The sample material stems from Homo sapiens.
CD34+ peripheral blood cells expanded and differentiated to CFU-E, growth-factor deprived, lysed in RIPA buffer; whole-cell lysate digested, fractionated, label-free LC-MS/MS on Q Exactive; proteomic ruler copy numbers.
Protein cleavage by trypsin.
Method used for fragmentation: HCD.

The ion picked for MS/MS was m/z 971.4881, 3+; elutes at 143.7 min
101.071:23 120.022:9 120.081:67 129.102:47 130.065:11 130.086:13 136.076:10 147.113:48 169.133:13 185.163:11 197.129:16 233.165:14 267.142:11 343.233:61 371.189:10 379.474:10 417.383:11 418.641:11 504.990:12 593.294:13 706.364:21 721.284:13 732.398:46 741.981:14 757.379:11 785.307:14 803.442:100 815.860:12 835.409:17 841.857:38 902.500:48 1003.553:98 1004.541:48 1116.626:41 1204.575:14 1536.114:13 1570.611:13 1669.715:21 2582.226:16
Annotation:
- 147.11: y1+ +K
- 343.23: y3+ +PV
- 732.40: y6+ +FNQ
- 803.44: y7+ +A
- 902.50: y8+ +V
- 1003.55: y9+ +T
- 1116.63: y10+ +I
- 593.29: b5+
- 706.36: b6+ +L
- 835.41: b7+ +E
- 721.28: b12++
- 785.31: b13++ +Q
- 841.86: b14++ +L
- 129.10: y1-H2O+
- 130.09: y1-NH3+
- 169.13: internal PV-CO
- 197.13: internal PV
- 371.19: internal EQL
- 101.07: imm Q
- 120.08: imm F
Best candidate: KDTTFLESDC[Carbamidomethyl]DEQLLITVAFNQPVK isolated at M+1
How sure: 90%
Close rivals: n/a
Theoretical neutral mass: 2910.4321 Da; Explained intensity: 74%; Cleavages seen: 13 of 24; From protein: Thioredoxin-like protein 1 (TXNL1, O43396); Position in protein: 152-176